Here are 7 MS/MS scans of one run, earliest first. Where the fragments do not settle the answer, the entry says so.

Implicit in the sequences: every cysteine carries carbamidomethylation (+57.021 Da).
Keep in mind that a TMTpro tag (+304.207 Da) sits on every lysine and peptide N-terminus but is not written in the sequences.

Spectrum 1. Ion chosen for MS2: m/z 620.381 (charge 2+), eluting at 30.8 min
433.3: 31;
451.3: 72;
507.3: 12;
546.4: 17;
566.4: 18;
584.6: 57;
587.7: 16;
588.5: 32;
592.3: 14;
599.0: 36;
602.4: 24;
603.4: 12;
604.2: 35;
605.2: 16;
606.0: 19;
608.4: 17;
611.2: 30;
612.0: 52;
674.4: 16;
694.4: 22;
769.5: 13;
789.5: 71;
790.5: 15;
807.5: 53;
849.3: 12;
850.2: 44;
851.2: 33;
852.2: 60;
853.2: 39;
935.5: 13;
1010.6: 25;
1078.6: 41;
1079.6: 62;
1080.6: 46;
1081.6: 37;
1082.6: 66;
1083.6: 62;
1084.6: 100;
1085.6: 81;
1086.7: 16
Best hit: AVAGADK
Confidence in the match: fairly confident, 90%
Not ruled out: none in contention
Explained peaks:
433.3: 31 <n/a>;
451.3: 72 <y1>;
507.3: 12 <n/a>;
546.4: 17 <b3>;
566.4: 18 <y2>;
584.6: 57 <n/a>;
587.7: 16 <n/a>;
588.5: 32 <n/a>;
592.3: 14 <n/a>;
599.0: 36 <n/a>;
602.4: 24 <n/a>;
603.4: 12 <n/a>;
604.2: 35 <n/a>;
605.2: 16 <n/a>;
606.0: 19 <n/a>;
608.4: 17 <n/a>;
611.2: 30 <prec-H2O²⁺>;
612.0: 52 <n/a>;
674.4: 16 <b5>;
694.4: 22 <y4>;
769.5: 13 <n/a>;
789.5: 71 <b6>;
790.5: 15 <b6 13C>;
807.5: 53 <n/a>;
849.3: 12 <n/a>;
850.2: 44 <n/a>;
851.2: 33 <n/a>;
852.2: 60 <n/a>;
853.2: 39 <n/a>;
935.5: 13 <n/a>;
1010.6: 25 <n/a>;
1078.6: 41 <n/a>;
1079.6: 62 <n/a>;
1080.6: 46 <n/a>;
1081.6: 37 <n/a>;
1082.6: 66 <n/a>;
1083.6: 62 <n/a>;
1084.6: 100 <n/a>;
1085.6: 81 <n/a>;
1086.7: 16 <n/a>

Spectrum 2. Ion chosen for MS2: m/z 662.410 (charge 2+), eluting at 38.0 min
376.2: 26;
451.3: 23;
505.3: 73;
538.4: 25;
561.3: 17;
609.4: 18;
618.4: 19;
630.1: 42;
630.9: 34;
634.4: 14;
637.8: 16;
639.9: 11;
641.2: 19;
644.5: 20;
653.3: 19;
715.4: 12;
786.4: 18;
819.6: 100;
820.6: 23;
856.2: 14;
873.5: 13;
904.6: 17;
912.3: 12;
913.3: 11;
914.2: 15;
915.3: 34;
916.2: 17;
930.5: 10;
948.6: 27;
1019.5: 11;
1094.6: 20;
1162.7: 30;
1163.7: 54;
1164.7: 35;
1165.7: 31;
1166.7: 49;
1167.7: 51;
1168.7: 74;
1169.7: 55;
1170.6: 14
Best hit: AEPLASK
Confidence in the match: confident, 98%
Not ruled out: none in contention
Explained peaks:
376.2: 26 <b1>;
451.3: 23 <y1>;
505.3: 73 <b2>;
538.4: 25 <y2>;
561.3: 17 <n/a>;
609.4: 18 <y3>;
618.4: 19 <n/a>;
630.1: 42 <n/a>;
630.9: 34 <n/a>;
634.4: 14 <n/a>;
637.8: 16 <n/a>;
639.9: 11 <n/a>;
641.2: 19 <n/a>;
644.5: 20 <n/a>;
653.3: 19 <prec-H2O²⁺>;
715.4: 12 <b4>;
786.4: 18 <b5>;
819.6: 100 <y5>;
820.6: 23 <y5 13C>;
856.2: 14 <n/a>;
873.5: 13 <b6>;
904.6: 17 <n/a>;
912.3: 12 <n/a>;
913.3: 11 <n/a>;
914.2: 15 <n/a>;
915.3: 34 <n/a>;
916.2: 17 <n/a>;
930.5: 10 <y6-H2O>;
948.6: 27 <y6>;
1019.5: 11 <n/a>;
1094.6: 20 <n/a>;
1162.7: 30 <n/a>;
1163.7: 54 <n/a>;
1164.7: 35 <n/a>;
1165.7: 31 <n/a>;
1166.7: 49 <n/a>;
1167.7: 51 <n/a>;
1168.7: 74 <n/a>;
1169.7: 55 <n/a>;
1170.6: 14 <n/a>

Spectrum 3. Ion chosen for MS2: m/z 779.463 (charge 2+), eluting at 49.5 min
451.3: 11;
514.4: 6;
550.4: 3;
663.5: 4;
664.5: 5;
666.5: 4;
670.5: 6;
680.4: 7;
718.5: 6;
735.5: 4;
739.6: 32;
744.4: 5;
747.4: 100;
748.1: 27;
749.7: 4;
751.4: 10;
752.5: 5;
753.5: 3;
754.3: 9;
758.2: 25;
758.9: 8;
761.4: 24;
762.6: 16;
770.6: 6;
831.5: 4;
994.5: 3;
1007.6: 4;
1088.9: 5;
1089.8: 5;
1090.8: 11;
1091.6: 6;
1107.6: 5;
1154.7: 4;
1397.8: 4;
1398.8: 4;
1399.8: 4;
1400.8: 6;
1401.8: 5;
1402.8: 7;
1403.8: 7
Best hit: VSQVIM[Oxidation]EK
Confidence in the match: fairly confident, 90%
Not ruled out: none in contention
Explained peaks:
451.3: 11 <y1>;
514.4: 6 <n/a>;
550.4: 3 <n/a>;
663.5: 4 <n/a>;
664.5: 5 <n/a>;
666.5: 4 <n/a>;
670.5: 6 <n/a>;
680.4: 7 <n/a>;
718.5: 6 <b4>;
735.5: 4 <n/a>;
739.6: 32 <n/a>;
744.4: 5 <n/a>;
747.4: 100 <n/a>;
748.1: 27 <n/a>;
749.7: 4 <n/a>;
751.4: 10 <n/a>;
752.5: 5 <n/a>;
753.5: 3 <n/a>;
754.3: 9 <n/a>;
758.2: 25 <n/a>;
758.9: 8 <n/a>;
761.4: 24 <n/a>;
762.6: 16 <n/a>;
770.6: 6 <prec-H2O²⁺>;
831.5: 4 <b5>;
994.5: 3 <n/a>;
1007.6: 4 <n/a>;
1088.9: 5 <n/a>;
1089.8: 5 <n/a>;
1090.8: 11 <b7-NH3>;
1091.6: 6 <b7-NH3 13C>;
1107.6: 5 <b7>;
1154.7: 4 <y7>;
1397.8: 4 <n/a>;
1398.8: 4 <n/a>;
1399.8: 4 <n/a>;
1400.8: 6 <n/a>;
1401.8: 5 <n/a>;
1402.8: 7 <n/a>;
1403.8: 7 <n/a>

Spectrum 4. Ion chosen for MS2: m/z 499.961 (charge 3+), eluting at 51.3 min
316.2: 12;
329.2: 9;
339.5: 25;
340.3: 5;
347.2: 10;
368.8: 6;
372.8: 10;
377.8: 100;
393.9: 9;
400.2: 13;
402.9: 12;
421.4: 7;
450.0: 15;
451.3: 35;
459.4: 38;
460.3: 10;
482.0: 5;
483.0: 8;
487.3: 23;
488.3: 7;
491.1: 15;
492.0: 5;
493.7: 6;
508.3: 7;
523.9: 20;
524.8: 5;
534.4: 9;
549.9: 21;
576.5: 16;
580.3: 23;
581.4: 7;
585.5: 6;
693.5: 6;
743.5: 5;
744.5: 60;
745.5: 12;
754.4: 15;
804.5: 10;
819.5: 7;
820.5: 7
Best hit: ASAPLPGLSAPGR
Confidence in the match: fairly confident, 90%
Not ruled out: none in contention
Explained peaks:
316.2: 12 <n/a>;
329.2: 9 <y3>;
339.5: 25 <n/a>;
340.3: 5 <n/a>;
347.2: 10 <n/a>;
368.8: 6 <y8-H2O²⁺>;
372.8: 10 <n/a>;
377.8: 100 <y8²⁺>;
393.9: 9 <n/a>;
400.2: 13 <y4>;
402.9: 12 <n/a>;
421.4: 7 <b6²⁺>;
450.0: 15 <b7²⁺>;
451.3: 35 <n/a>;
459.4: 38 <n/a>;
460.3: 10 <n/a>;
482.0: 5 <n/a>;
483.0: 8 <y10²⁺>;
487.3: 23 <y5>;
488.3: 7 <y5 13C>;
491.1: 15 <n/a>;
492.0: 5 <n/a>;
493.7: 6 <n/a>;
508.3: 7 <n/a>;
523.9: 20 <n/a>;
524.8: 5 <n/a>;
534.4: 9 <b3>;
549.9: 21 <b9²⁺>;
576.5: 16 <b10-H2O²⁺>;
580.3: 23 <n/a>;
581.4: 7 <n/a>;
585.5: 6 <b10²⁺>;
693.5: 6 <n/a>;
743.5: 5 <n/a>;
744.5: 60 <b5>;
745.5: 12 <b5 13C>;
754.4: 15 <y8>;
804.5: 10 <n/a>;
819.5: 7 <n/a>;
820.5: 7 <n/a>

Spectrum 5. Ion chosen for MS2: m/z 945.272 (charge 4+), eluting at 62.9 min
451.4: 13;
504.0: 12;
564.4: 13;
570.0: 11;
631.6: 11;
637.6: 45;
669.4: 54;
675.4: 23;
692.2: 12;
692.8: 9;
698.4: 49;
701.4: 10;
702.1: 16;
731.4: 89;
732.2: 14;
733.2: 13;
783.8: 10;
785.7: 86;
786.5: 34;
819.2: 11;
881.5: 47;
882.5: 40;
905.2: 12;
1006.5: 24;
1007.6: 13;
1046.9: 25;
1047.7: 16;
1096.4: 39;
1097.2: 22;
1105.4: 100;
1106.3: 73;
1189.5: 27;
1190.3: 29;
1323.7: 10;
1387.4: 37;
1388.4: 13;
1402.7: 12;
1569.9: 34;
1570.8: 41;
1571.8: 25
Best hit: QKGDTPASATAGDTLSVPAPAVQPEESLK
Confidence in the match: fairly confident, 90%
Not ruled out: none in contention
Explained peaks:
451.4: 13 <y1>;
504.0: 12 <y6²⁺>;
564.4: 13 <y2>;
570.0: 11 <b5²⁺>;
631.6: 11 <n/a>;
637.6: 45 <n/a>;
669.4: 54 <n/a>;
675.4: 23 <n/a>;
692.2: 12 <n/a>;
692.8: 9 <n/a>;
698.4: 49 <n/a>;
701.4: 10 <y10²⁺>;
702.1: 16 <n/a>;
731.4: 89 <n/a>;
732.2: 14 <n/a>;
733.2: 13 <n/a>;
783.8: 10 <b10²⁺>;
785.7: 86 <y12²⁺>;
786.5: 34 <n/a>;
819.2: 11 <b11²⁺>;
881.5: 47 <n/a>;
882.5: 40 <n/a>;
905.2: 12 <b13²⁺>;
1006.5: 24 <y6>;
1007.6: 13 <y6 13C>;
1046.9: 25 <n/a>;
1047.7: 16 <n/a>;
1096.4: 39 <b17-H2O²⁺>;
1097.2: 22 <n/a>;
1105.4: 100 <b17²⁺>;
1106.3: 73 <n/a>;
1189.5: 27 <b19²⁺>;
1190.3: 29 <n/a>;
1323.7: 10 <n/a>;
1387.4: 37 <n/a>;
1388.4: 13 <n/a>;
1402.7: 12 <n/a>;
1569.9: 34 <y12>;
1570.8: 41 <y12 13C>;
1571.8: 25 <n/a>

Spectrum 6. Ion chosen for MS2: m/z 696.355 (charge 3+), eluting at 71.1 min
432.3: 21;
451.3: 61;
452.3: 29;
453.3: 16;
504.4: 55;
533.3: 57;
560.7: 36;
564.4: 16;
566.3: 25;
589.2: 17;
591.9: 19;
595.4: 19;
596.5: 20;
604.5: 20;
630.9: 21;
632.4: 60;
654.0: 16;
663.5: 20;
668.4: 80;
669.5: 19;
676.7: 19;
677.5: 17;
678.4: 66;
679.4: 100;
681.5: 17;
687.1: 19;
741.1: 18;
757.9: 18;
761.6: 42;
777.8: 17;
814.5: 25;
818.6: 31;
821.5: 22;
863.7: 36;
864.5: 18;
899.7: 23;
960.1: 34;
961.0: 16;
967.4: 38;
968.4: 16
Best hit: QPYQWLSYQEVADR
Confidence in the match: tentative, 60%
Not ruled out: none in contention
Explained peaks:
432.3: 21 <n/a>;
451.3: 61 <n/a>;
452.3: 29 <n/a>;
453.3: 16 <n/a>;
504.4: 55 <n/a>;
533.3: 57 <n/a>;
560.7: 36 <n/a>;
564.4: 16 <n/a>;
566.3: 25 <n/a>;
589.2: 17 <y5>;
591.9: 19 <n/a>;
595.4: 19 <b7-H2O²⁺>;
596.5: 20 <n/a>;
604.5: 20 <b7²⁺>;
630.9: 21 <n/a>;
632.4: 60 <n/a>;
654.0: 16 <n/a>;
663.5: 20 <n/a>;
668.4: 80 <n/a>;
669.5: 19 <n/a>;
676.7: 19 <n/a>;
677.5: 17 <n/a>;
678.4: 66 <n/a>;
679.4: 100 <n/a>;
681.5: 17 <n/a>;
687.1: 19 <n/a>;
741.1: 18 <b9-H2O²⁺>;
757.9: 18 <n/a>;
761.6: 42 <n/a>;
777.8: 17 <n/a>;
814.5: 25 <b10²⁺>;
818.6: 31 <n/a>;
821.5: 22 <b4>;
863.7: 36 <b11²⁺>;
864.5: 18 <n/a>;
899.7: 23 <b12²⁺>;
960.1: 34 <n/a>;
961.0: 16 <n/a>;
967.4: 38 <y8>;
968.4: 16 <y8 13C>

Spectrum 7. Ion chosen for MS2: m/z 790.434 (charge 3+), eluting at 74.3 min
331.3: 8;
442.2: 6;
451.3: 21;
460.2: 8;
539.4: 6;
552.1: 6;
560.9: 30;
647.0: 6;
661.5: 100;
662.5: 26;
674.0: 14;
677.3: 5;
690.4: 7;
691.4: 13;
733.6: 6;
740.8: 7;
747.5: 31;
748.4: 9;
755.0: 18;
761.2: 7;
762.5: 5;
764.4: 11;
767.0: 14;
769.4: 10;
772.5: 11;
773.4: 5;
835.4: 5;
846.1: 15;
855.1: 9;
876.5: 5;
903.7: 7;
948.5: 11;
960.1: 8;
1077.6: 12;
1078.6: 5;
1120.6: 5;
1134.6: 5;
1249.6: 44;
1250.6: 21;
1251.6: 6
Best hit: NTDLSLEGDPFSQPIK
Confidence in the match: confident, 99%
Not ruled out: none in contention
Explained peaks:
331.3: 8 <y3²⁺>;
442.2: 6 <n/a>;
451.3: 21 <y1>;
460.2: 8 <n/a>;
539.4: 6 <n/a>;
552.1: 6 <n/a>;
560.9: 30 <y7²⁺>;
647.0: 6 <y9²⁺>;
661.5: 100 <y3>;
662.5: 26 <y3 13C>;
674.0: 14 <b10²⁺>;
677.3: 5 <n/a>;
690.4: 7 <n/a>;
691.4: 13 <n/a>;
733.6: 6 <n/a>;
740.8: 7 <n/a>;
747.5: 31 <b11²⁺>;
748.4: 9 <n/a>;
755.0: 18 <n/a>;
761.2: 7 <n/a>;
762.5: 5 <n/a>;
764.4: 11 <n/a>;
767.0: 14 <n/a>;
769.4: 10 <n/a>;
772.5: 11 <y4-NH3>;
773.4: 5 <y4-NH3 13C>;
835.4: 5 <b5>;
846.1: 15 <b13-H2O²⁺>;
855.1: 9 <b13²⁺>;
876.5: 5 <y5>;
903.7: 7 <b14²⁺>;
948.5: 11 <b6>;
960.1: 8 <b15²⁺>;
1077.6: 12 <b7>;
1078.6: 5 <b7 13C>;
1120.6: 5 <y7>;
1134.6: 5 <b8>;
1249.6: 44 <b9>;
1250.6: 21 <b9 13C>;
1251.6: 6 <n/a>

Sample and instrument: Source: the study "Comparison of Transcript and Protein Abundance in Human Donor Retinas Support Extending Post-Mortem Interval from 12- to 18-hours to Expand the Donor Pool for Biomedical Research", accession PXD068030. The sample was sourced from Homo sapiens. Enzymatic digestion was performed using trypsin. The measurements used Orbitrap Eclipse as the mass spectrometer and CID for fragmentation. Fragment masses are of low resolution, good to about 0.5 m/z.